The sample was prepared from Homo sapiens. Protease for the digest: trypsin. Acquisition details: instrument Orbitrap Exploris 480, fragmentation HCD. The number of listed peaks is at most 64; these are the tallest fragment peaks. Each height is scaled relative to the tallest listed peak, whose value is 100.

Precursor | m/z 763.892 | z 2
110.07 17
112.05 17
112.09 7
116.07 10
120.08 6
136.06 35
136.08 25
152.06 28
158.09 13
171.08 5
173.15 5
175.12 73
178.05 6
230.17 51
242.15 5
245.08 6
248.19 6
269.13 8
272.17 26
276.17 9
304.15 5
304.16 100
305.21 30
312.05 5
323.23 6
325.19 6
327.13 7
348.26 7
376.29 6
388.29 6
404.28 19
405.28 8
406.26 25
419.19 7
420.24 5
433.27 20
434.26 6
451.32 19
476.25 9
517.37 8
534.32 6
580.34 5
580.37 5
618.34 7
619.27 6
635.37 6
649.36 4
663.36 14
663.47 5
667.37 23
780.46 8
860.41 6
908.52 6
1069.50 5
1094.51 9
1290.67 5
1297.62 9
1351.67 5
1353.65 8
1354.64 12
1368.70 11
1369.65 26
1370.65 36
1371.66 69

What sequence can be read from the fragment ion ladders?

The precursor at m/z 763.892, charge 2+, has a neutral mass of 1525.769 Da.

We read the y series from the C-terminus, starting from water plus a proton (19.018):
y1 175.12: +156.10 = R
y2 304.16: +129.04 = E
y3 419.19: +115.03 = D
y5 619.27: +200.08 = a gap, perhaps A + E
y7 860.41: +241.14 = a gap, perhaps L/I + Q
y9 1094.51: +234.10 = a gap, perhaps A + Y, or F + S, or H + P
From the end of the y ladder to the whole peptide (MH+): 432.27 = Q with the terminal +304.21

Reading from the N-terminal end, the b series starts at a proton (1.007):
b1 433.27: +432.26 = Q with the terminal +304.21
b2 580.34: +147.07 = F
b3 667.37: +87.03 = S
b4 780.46: +113.09 = L/I
b5 908.52: +128.06 = Q

So far the sequence reads [+304.2071]-QFSLQ(200.08 Da)DER, with masses in place of the unread parts. Mass does not tell L from I, so L stands for either.

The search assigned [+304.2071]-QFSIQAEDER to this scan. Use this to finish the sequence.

The gap of 200.08 is AE, calculated 200.080.
Calculated mass 1525.770 Da; observed 1525.769 Da.

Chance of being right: 0.99
Matched peaks:
y1 +R 175.12
y2 +E 304.16
y3 +D 419.19
y5 +AE 619.27
y7 +IQ 860.41
y9 +FS 1094.51
b1 +[+304.2071]-Q 433.27
b2 +F 580.34
b3 +S 667.37
b4 +I 780.46
b5 +Q 908.52
y1-NH3 158.09
b3-H2O 649.36
a1 405.28
int(FSIQ) 476.25
imm. R-NH3 112.09
imm. F 120.08
cleaved tag 305.21